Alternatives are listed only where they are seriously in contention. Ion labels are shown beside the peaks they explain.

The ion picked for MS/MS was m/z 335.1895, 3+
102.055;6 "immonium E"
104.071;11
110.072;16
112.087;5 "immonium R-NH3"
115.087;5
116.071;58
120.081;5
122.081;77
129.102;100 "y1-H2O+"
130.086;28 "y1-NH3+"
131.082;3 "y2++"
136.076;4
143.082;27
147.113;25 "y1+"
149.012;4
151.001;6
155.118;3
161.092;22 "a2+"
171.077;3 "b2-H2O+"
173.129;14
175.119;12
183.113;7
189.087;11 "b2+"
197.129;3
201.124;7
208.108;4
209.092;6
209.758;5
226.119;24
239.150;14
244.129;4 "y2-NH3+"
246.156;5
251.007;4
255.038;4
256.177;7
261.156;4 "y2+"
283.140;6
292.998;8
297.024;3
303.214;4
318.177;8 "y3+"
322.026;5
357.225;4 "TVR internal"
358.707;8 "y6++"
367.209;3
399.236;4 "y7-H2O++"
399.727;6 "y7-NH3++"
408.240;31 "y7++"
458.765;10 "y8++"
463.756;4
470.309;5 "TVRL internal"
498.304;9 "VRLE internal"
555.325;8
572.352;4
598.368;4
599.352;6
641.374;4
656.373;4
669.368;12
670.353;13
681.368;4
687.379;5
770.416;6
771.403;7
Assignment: STVRLEGNK, probability 0.99
Mods: none; Theoretical neutral mass: 1002.5458 Da; Intensity explained: 40%; Cleavages seen: 6 of 8; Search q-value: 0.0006; Observed mass: 1002.547 Da

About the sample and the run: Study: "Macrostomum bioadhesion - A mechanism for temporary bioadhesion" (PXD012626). Biological source: Macrostomum lignano. The sample: strain: DV1. Proteins were digested with trypsin. Instrument: Q Exactive (fragmentation by HCD).